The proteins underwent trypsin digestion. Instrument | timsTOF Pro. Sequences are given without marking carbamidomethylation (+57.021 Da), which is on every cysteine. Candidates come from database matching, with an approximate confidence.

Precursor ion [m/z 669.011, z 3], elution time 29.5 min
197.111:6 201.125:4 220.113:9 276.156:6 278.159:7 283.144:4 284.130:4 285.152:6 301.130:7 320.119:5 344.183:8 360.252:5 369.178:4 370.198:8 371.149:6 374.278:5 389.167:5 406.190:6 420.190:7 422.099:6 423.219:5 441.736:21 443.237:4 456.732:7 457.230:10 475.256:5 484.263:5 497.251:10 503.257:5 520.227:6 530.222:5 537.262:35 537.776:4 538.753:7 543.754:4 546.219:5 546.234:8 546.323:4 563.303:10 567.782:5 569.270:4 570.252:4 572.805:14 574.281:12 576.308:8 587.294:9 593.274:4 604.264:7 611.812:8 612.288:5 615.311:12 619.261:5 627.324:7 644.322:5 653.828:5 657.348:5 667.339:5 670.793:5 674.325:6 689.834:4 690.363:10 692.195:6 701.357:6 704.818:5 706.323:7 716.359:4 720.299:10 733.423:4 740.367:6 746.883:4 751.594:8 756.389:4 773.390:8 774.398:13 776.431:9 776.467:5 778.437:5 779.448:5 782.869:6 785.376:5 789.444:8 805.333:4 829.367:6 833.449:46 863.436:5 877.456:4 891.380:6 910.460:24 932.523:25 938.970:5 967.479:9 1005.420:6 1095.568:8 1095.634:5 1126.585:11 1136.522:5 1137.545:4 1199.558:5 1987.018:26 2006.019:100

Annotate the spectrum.
  833.449 y8
  537.262 b9^2
  932.523 y9
  910.460 b8
  615.311 b11^2
  776.431 y7
  576.308 y5
  773.390 b7
  1095.568 y10
  674.325 b6
  657.348 y12-H2O^2
  475.256 y4
  938.970 y17^2

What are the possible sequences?
KGQTCVVHYVGSLTDGRK
Assignment confidence: 0.99

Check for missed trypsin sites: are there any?
The enzyme failed to cut after K1 and R17, giving a count of 2.